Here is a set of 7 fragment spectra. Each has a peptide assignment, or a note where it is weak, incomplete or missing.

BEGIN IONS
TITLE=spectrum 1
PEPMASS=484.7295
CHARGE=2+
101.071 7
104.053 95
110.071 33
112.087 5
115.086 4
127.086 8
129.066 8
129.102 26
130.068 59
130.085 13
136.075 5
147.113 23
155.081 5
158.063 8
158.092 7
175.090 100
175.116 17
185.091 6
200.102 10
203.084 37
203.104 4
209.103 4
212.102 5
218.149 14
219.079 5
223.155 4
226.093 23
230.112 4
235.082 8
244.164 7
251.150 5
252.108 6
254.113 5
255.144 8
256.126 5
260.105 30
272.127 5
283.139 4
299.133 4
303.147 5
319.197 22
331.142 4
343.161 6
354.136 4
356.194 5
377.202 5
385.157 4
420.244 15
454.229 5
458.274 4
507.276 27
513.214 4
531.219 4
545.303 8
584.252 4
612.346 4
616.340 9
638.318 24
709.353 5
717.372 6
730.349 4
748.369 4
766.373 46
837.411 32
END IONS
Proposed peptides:
1) MAGAMSTTAK - confident, 99%
Modifications: none
Error: -2.3 ppm
Interpreted peaks: 101.07 -> internal AG-CO | 104.05 -> imm M | 129.07 -> internal AG | 129.10 -> y1-H2O | 130.09 -> y1-NH3 | 147.11 -> y1 | 175.09 -> a2 | 185.09 -> internal TT-H2O | 200.10 -> internal AGA | 203.08 -> b2 | 203.10 -> internal TT | 218.15 -> y2 | 219.08 -> internal MS | 260.11 -> b3 | 303.15 -> a4 | 319.20 -> y3 | 331.14 -> b4 | 420.24 -> y4 | 507.28 -> y5 | 638.32 -> y6 | 709.35 -> y7 | 748.37 -> y8-H2O | 766.37 -> y8 | 837.41 -> y9

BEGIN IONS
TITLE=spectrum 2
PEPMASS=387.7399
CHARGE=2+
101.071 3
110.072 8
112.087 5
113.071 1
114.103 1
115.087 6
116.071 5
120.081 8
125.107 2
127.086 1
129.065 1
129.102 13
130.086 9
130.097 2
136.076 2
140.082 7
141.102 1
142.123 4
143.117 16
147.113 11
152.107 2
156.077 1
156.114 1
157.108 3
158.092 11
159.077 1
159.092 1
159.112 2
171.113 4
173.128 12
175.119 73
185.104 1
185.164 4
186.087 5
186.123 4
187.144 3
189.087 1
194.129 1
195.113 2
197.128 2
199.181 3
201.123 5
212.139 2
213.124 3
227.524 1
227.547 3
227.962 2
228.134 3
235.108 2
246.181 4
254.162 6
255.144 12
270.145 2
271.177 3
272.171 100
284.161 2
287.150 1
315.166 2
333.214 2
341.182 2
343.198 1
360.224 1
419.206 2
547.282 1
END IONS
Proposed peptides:
1) KTEGLVK - possible, 45%
2) AVASLSVK - unlikely, 5%
Another sequence also explains some of the peaks.
Interpreted peaks under the best match: 129.10 -> y1-H2O | 130.09 -> y1-NH3 | 147.11 -> y1 | 212.14 -> b2-H2O | 213.12 -> b2-NH3 | 246.18 -> y2 | 341.18 -> b3-H2O

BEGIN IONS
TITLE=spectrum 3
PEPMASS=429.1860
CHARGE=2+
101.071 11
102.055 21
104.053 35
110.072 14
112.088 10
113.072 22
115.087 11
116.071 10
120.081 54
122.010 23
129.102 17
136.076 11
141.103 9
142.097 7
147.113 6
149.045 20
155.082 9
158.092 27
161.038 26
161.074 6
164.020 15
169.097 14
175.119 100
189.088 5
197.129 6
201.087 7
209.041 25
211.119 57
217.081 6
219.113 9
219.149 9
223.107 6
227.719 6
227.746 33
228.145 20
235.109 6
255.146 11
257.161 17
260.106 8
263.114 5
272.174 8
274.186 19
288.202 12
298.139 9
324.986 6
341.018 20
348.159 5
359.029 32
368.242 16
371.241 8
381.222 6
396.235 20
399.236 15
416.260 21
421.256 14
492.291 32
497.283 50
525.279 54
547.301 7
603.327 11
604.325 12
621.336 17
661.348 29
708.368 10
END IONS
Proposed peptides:
1) C(+45.99)SEAFVR - confident, 99%
Modifications: methylthio (MMTS) blocking on C1
Error: +0.4 ppm
Interpreted peaks: 102.06 -> imm E | 112.09 -> imm R-NH3 | 120.08 -> imm F | 122.01 -> a1 | 158.09 -> y1-NH3 | 175.12 -> y1 | 209.04 -> a2 | 257.16 -> y2-NH3 | 274.19 -> y2 | 421.26 -> y3 | 492.29 -> y4 | 603.33 -> y5-H2O | 621.34 -> y5 | 708.37 -> y6

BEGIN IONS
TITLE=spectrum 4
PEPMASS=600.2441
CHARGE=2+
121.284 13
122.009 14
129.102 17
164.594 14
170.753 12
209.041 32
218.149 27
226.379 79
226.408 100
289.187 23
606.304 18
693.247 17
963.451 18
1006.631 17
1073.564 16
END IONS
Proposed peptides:
1) C(+45.99)SGNWMWAAK - probable, 90%
Modifications: methylthio (MMTS) blocking on C1
Error: +1.2 ppm
Interpreted peaks: 122.01 -> a1 | 129.10 -> y1-H2O | 209.04 -> a2 | 218.15 -> y2 | 289.19 -> y3 | 606.30 -> y5 | 963.45 -> y8

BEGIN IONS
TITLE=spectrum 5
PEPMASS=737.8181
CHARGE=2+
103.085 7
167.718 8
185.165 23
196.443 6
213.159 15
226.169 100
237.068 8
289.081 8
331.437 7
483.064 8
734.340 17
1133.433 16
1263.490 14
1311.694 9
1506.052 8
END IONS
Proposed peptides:
1) VIEC(+45.99)SYTSADGQR - probable, 90%
Modifications: methylthio (MMTS) blocking on C4
Error: -0.8 ppm
Interpreted peaks: 185.17 -> a2 | 213.16 -> b2 | 734.34 -> y7 | 1133.43 -> y10

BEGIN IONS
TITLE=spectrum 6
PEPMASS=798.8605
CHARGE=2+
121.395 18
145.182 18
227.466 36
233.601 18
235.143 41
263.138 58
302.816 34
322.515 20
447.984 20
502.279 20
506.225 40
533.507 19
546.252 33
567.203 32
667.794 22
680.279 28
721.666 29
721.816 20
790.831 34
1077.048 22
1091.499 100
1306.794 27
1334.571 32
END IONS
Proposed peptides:
1) YVENPSQVLNC(+45.99)ER - probable, 90%
Modifications: methylthio (MMTS) blocking on C11
Error: -0.5 ppm
Interpreted peaks: 235.14 -> a2 | 263.14 -> b2 | 506.23 -> b4 | 546.25 -> y9²⁺ | 567.20 -> y4 | 667.79 -> y11²⁺ | 680.28 -> y5 | 1091.50 -> y9 | 1334.57 -> y11

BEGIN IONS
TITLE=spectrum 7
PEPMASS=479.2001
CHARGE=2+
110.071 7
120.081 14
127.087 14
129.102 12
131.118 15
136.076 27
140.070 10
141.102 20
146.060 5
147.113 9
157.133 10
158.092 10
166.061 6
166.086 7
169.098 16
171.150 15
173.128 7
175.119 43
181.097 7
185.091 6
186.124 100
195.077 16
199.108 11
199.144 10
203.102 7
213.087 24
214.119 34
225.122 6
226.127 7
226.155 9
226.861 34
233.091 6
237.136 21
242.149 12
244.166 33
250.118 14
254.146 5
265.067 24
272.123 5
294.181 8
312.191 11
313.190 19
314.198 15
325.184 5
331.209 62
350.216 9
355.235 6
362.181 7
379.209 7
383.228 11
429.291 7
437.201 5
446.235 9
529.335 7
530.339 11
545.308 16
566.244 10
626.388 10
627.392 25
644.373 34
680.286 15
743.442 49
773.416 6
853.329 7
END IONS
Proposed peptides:
1) NYNEC(+45.99)IR - probable, 90%
Modifications: methylthio (MMTS) blocking on C5
Error: +1.3 ppm
Interpreted peaks: 136.08 -> imm Y | 158.09 -> y1-NH3 | 175.12 -> y1 | 250.12 -> a2 | 437.20 -> y3 | 566.24 -> y4 | 680.29 -> y5

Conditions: Sample origin: Homo sapiens. The study introduces a peroxisome-targeted 3XHA epitope tag (PEROXO-Tag) and an anti-HA immunoprecipitation workflow for rapid isolation of peroxisomes from HEK293T cells, characterised by proteomics. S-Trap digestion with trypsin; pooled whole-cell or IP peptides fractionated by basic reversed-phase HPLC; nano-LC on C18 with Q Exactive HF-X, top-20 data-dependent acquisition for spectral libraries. Recorded for this sample: strain: HEK293T; material: whole-cell lysate; extract: none (whole-cell digest); pool: Control-PEROXO and HA-PEROXO cells combined, high pH fractionated. Proteins were digested with trypsin. The spectra were recorded on Q Exactive HF-X.